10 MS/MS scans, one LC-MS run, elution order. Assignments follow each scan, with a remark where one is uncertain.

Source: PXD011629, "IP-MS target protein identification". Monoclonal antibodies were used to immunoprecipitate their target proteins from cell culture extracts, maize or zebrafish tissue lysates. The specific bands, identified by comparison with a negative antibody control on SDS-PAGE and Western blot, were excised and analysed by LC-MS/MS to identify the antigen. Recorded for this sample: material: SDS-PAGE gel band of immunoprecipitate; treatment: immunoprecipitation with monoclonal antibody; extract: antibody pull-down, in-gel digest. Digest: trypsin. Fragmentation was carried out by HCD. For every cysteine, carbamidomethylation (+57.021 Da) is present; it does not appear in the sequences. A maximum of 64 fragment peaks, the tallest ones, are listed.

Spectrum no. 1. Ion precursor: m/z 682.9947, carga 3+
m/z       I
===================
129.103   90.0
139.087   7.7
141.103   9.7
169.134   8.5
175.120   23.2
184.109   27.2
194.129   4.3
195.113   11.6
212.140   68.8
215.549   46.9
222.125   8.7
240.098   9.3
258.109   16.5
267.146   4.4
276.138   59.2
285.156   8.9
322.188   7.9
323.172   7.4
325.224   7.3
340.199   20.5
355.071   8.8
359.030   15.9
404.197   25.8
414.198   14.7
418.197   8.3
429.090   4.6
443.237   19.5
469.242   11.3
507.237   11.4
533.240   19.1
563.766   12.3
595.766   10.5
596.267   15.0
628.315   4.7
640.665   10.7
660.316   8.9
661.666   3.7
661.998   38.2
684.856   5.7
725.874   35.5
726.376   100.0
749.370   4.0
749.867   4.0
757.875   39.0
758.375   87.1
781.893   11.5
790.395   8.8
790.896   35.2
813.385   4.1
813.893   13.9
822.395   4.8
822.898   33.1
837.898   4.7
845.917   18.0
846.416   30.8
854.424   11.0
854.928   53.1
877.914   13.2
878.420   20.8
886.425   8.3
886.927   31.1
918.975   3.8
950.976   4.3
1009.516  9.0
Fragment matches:
ion	m/z
y1	175.120
y4	507.237
y7++	418.197
y10++	595.766
y13++	757.875
y14++	822.395
y15++	886.425
b2	276.138
b3	404.197
b4	533.240
y4-CH4SO	443.237
y10-CH4SO++	563.766
y13-CH4SO++	725.874
y14-CH4SO++	790.395
y14-H2O++	813.385
y15-CH4SO++	854.424
y15-NH3++	877.914
b2-CH4SO	212.140
b3-CH4SO	340.199
b8-NH3++	469.242
parent-CH4SO+++	661.666
y10++ isotope	596.267
y15-NH3++ isotope	878.420
Assignment: M[Oxidation]KQEPVKPEEGRDM[Oxidation]ANR
Estimated confidence: 90%
Neutral mass: 2045.962 Da

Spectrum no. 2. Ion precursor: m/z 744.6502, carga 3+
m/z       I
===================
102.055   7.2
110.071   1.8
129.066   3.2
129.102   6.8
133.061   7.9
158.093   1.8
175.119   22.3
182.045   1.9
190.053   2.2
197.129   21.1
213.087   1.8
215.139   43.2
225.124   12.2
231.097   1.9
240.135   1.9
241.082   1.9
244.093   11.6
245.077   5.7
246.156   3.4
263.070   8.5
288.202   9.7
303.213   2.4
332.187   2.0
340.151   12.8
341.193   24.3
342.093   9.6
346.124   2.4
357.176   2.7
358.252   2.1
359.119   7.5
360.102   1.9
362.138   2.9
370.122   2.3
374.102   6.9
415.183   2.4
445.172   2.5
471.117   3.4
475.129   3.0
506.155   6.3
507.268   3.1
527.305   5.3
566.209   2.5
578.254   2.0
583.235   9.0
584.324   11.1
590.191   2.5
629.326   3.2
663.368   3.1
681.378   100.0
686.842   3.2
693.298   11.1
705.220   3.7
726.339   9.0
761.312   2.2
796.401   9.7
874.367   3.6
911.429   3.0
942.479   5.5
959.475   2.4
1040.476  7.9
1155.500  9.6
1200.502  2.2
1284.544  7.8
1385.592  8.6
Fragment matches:
ion	m/z
y1	175.119
y2	303.213
y4	527.305
y5	584.324
y6	681.378
y6++	341.193
y7	796.401
y8	911.429
y9	1040.476
y10	1155.500
y10++	578.254
y11	1284.544
y12	1385.592
y12++	693.298
y1-NH3	158.093
y6-H2O	663.368
y6-H2O++	332.187
b2-H2O	225.124
b3-H2O	340.151
b5-H2O	583.235
a1	102.055
a2	215.139
internal DP	213.087
internal TE	231.097
internal DQ	244.093
internal ED	245.077
internal DM[Oxidation]	263.070
internal DED-H2O	342.093
internal TED	346.124
internal LDQ	357.176
internal DQD	359.119
internal DED	360.102
internal DM[Oxidation]V	362.138
internal DEDD	475.129
internal DQDM[Oxidation]	506.155
internal PGSHK	507.268
imm. H	110.071
Assignment: ELDQDM[Oxidation]VTEDEDDPGSHKR
Estimated confidence: 99%
Protein match: Bromodomain adjacent to zinc finger domain protein 1A (BAZ1A, Q9NRL2)
Protein positions: 724-742
Neutral mass: 2230.929 Da

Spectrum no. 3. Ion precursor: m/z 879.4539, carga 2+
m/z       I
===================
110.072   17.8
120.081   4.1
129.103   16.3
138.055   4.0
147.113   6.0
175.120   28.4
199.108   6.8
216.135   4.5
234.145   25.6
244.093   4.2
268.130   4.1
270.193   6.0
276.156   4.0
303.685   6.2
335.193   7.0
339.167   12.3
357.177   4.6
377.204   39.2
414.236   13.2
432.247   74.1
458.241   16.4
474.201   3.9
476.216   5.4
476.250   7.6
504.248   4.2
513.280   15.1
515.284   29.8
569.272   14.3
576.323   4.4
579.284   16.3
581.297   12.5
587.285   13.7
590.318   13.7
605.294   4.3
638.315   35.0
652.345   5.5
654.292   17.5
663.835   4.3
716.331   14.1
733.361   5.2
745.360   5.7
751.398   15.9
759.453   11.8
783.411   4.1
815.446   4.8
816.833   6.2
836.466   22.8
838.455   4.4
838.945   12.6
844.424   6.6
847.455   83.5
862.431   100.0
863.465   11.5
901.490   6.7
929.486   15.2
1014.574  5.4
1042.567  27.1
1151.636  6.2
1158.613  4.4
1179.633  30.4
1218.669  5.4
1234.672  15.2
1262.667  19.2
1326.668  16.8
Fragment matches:
ion	m/z
y1	147.113
y2	234.145
y3	335.193
y4	432.247
y5	579.284
y6	716.331
b2	270.193
b4	513.280
b6	733.361
b8	929.486
b9	1042.567
b10	1179.633
b10++	590.318
b11	1326.668
b11++	663.835
y1-H2O	129.103
y2-H2O	216.135
y4-H2O	414.236
y5-CH4SO	515.284
y6-CH4SO	652.345
b11-CH4SO	1262.667
a8	901.490
a9	1014.574
a10	1151.636
parent-CH4SO++	847.455
imm. H	110.072
Assignment: LRNEYGPVLHM[Oxidation]PTSK
Estimated confidence: 99%
Protein match: Pleiotropic regulator 1 (PLRG1, O43660)
Protein positions: 48-62
Neutral mass: 1756.893 Da

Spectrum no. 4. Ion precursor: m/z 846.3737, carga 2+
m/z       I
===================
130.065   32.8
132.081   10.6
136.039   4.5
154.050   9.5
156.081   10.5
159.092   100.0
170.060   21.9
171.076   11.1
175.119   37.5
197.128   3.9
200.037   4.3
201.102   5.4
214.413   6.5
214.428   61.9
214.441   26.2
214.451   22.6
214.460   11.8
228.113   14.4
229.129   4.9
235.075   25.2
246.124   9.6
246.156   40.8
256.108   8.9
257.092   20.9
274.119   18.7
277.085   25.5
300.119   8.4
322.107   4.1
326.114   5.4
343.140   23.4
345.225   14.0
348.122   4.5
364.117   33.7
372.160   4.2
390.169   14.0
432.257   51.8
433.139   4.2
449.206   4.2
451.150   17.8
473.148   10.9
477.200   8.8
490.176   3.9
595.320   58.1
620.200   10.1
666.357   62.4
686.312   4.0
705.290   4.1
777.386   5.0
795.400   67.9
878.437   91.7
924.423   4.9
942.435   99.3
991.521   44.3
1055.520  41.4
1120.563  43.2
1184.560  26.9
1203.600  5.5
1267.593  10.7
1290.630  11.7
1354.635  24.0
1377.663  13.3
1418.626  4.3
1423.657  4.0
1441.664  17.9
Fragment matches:
ion	m/z
y1	175.119
y2	246.156
y3	345.225
y4	432.257
y5	595.320
y6	666.357
y7	795.400
y8	942.435
y9	1055.520
y10	1184.560
y12	1418.626
b2	274.119
y2-NH3	229.129
y7-H2O	777.386
y8-CH4SO	878.437
y8-H2O	924.423
y9-CH4SO	991.521
y10-CH4SO	1120.563
y11-CH4SO	1267.593
y12-CH4SO	1354.635
y13-CH4SO	1441.664
b2-H2O	256.108
b3-H2O	343.140
b4-H2O	490.176
b6-CH4SO	686.312
a2	246.124
internal SM[Oxidation]	235.075
internal M[Oxidation]E	277.085
internal SSM[Oxidation]	322.107
internal M[Oxidation]EA	348.122
internal SM[Oxidation]E	364.117
internal M[Oxidation]EI-H2O	372.160
internal M[Oxidation]EI	390.169
internal SSM[Oxidation]E	451.150
internal SM[Oxidation]EI	477.200
imm. W	159.092
Assignment: WSSM[Oxidation]EIM[Oxidation]EAYSVAR
Estimated confidence: 99%
Neutral mass: 1690.733 Da

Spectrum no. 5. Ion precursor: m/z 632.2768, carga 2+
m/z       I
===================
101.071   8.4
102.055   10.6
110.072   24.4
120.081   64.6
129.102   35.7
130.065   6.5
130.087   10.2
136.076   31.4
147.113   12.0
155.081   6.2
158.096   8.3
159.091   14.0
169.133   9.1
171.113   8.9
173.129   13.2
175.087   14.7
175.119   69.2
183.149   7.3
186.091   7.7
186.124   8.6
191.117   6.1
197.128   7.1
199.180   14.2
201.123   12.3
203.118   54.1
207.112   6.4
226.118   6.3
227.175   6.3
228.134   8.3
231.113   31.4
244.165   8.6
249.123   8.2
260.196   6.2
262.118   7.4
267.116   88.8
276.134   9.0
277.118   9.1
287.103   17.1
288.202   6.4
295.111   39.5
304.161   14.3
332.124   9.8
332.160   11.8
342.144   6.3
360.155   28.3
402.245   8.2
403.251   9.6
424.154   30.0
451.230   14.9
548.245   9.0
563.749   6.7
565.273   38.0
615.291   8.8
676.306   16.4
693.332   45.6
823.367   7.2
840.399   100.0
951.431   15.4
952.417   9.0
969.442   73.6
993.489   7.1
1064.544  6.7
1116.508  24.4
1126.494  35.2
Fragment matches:
ion	m/z
y1	175.119
y2	304.161
y3	451.230
y4	565.273
y5	693.332
y6	840.399
y7	969.442
y8	1116.508
b2	295.111
b3	424.154
y4-NH3	548.245
y5-NH3	676.306
y6-NH3	823.367
y7-H2O	951.431
y7-NH3	952.417
b2-CH4SO	231.113
b3-CH4SO	360.155
a2	267.116
internal FE-CO	249.123
internal NF	262.118
internal FQ	276.134
internal FE	277.118
imm. Q	101.071
imm. E	102.055
imm. F	120.081
Assignment: M[Oxidation]FEFQNFER
Estimated confidence: 99%
Neutral mass: 1262.539 Da

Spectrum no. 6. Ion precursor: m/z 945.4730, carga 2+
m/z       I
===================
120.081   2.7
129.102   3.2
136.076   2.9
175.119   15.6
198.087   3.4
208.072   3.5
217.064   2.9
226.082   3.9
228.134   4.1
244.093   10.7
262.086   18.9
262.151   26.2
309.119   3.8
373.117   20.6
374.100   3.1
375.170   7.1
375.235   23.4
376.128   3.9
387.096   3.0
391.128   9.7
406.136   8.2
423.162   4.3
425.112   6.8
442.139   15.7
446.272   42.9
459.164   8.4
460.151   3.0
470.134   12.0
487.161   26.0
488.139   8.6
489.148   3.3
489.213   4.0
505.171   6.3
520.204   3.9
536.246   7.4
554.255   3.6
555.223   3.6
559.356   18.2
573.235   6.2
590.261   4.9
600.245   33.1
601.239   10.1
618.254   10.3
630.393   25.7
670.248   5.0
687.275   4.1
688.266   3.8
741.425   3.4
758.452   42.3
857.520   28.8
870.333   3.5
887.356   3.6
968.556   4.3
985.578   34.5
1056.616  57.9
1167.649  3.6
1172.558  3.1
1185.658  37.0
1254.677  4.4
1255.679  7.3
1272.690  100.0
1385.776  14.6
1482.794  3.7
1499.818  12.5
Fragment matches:
ion	m/z
y1	175.119
y2	262.151
y3	375.235
y4	446.272
y5	559.356
y6	630.393
y7	758.452
y8	857.520
y9	985.578
y10	1056.616
y11	1185.658
y12	1272.690
y13	1385.776
y14	1499.818
b2	244.093
b3	391.128
b4	505.171
b5	618.254
y7-NH3	741.425
y9-NH3	968.556
y11-H2O	1167.649
y12-H2O	1254.677
y14-NH3	1482.794
b2-H2O	226.082
b3-H2O	373.117
b3-NH3	374.100
b4-H2O	487.161
b5-CH4SO	554.255
b5-H2O	600.245
b6-H2O	687.275
b6-NH3	688.266
b8-H2O	887.356
a5	590.261
internal NL	228.134
internal NM[Oxidation]	262.086
internal M[Oxidation]NL	375.170
internal NM[Oxidation]N	376.128
internal NM[Oxidation]NL	489.213
Assignment: ENM[Oxidation]NLSEAQVQALALSR
Estimated confidence: 99%
Protein match: Transcriptional regulator ATRX (ATRX, P46100)
Protein positions: 2360-2376
Neutral mass: 1888.931 Da

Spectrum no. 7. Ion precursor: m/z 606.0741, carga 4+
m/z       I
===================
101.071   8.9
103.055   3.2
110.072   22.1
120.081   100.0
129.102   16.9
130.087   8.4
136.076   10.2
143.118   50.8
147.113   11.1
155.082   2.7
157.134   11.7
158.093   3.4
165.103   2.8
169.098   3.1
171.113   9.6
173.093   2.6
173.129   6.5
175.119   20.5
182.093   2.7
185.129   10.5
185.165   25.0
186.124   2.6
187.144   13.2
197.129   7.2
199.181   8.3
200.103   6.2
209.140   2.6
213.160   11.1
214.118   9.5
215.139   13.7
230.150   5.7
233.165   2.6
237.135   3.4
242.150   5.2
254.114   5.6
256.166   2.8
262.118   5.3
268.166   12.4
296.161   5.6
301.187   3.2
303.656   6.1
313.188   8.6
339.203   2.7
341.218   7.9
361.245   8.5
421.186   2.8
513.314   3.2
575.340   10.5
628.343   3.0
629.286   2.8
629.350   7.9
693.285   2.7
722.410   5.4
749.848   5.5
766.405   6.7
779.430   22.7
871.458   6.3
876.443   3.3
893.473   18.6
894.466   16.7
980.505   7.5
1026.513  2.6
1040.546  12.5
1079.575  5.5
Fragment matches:
ion	m/z
y1	175.119
y5	693.285
y14++	749.848
b2	213.160
b3	341.218
y1-NH3	158.093
y5-CH4SO	629.286
y10-CH4SO	1026.513
a2	185.165
imm. Q	101.071
imm. H	110.072
Assignment: VLQALATLLSSPHGGALVM[Oxidation]SM[Oxidation]HR
Estimated confidence: 60%
Neutral mass: 2420.267 Da

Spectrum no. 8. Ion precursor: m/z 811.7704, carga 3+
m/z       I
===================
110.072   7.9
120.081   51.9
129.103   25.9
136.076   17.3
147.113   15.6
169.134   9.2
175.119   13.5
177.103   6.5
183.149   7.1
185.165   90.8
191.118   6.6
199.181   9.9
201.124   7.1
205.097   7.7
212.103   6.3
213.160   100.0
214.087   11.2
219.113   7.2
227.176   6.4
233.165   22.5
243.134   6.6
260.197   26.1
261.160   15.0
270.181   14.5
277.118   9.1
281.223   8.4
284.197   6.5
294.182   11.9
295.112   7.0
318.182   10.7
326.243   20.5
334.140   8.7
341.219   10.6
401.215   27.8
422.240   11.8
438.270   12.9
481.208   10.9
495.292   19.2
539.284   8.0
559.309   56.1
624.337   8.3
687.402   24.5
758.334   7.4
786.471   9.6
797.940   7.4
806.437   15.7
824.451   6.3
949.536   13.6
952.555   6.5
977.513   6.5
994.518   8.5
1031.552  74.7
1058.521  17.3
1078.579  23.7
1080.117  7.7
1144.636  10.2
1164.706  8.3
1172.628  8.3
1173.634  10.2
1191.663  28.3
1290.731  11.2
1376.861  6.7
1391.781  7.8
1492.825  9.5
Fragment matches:
ion	m/z
y1	147.113
y2	260.197
y5	559.309
y6	687.402
y7	786.471
y8	949.536
y9	1078.579
y10	1191.663
y11	1290.731
y12	1391.781
y13	1492.825
b2	213.160
b3	326.243
y1-H2O	129.103
a2	185.165
internal FA-CO	191.118
internal LI-CO	199.181
internal TV	201.124
internal FA	219.113
internal LI	227.176
internal IF-CO	233.165
internal IE	243.134
internal IF	261.160
imm. F	120.081
imm. Y	136.076
Assignment: VLIFASYM[Oxidation]TTVIEYVKPSDLK
Estimated confidence: 99%
Neutral mass: 2432.289 Da

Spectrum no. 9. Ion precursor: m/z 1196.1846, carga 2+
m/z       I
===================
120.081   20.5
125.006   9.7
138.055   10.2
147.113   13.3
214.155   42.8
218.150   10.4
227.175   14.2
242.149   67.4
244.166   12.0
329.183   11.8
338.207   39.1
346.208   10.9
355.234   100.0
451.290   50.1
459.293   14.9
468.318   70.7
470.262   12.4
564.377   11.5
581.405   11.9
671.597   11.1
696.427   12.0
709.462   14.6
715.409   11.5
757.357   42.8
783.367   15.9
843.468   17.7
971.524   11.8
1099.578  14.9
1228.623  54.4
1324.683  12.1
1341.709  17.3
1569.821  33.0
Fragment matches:
ion	m/z
y1	147.113
y2	218.150
y3	346.208
y4	459.293
y6	715.409
y7	843.468
y8	971.524
y9	1099.578
y10	1228.623
y11	1341.709
y13	1569.821
b2	242.149
b3	355.234
b4	468.318
b5	581.405
b6	709.462
y3-NH3	329.183
y11-NH3	1324.683
b3-NH3	338.207
b4-NH3	451.290
b5-NH3	564.377
a2	214.155
internal IL	227.175
internal LQLD	470.262
Assignment: QILLLQLDLIEQQQQQLQAK
Estimated confidence: 99%
Protein match: Male-specific lethal 1 homolog (MSL1, Q68DK7)
Protein positions: 224-243
Neutral mass: 2390.355 Da

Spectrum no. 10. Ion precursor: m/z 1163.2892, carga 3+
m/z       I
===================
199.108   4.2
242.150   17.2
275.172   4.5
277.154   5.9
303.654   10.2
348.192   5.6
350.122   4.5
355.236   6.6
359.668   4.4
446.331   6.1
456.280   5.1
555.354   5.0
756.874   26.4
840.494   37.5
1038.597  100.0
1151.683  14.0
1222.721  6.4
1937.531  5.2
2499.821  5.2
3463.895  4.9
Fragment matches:
ion	m/z
y3	275.172
y9	840.494
y11	1038.597
y12	1151.683
y13	1222.721
b2	242.150
b3	355.236
b4	456.280
b5	555.354
internal PT	199.108
internal YL	277.154
internal YLA	348.192
Assignment: IQITVGENM[Oxidation]LM[Oxidation]GLASATGVYLAALPTPGGIQIAGK
Estimated confidence: 90%
Protein match: C2 domain-containing protein 5 (C2CD5, Q86YS7)
Protein positions: 566-600
Neutral mass: 3486.846 Da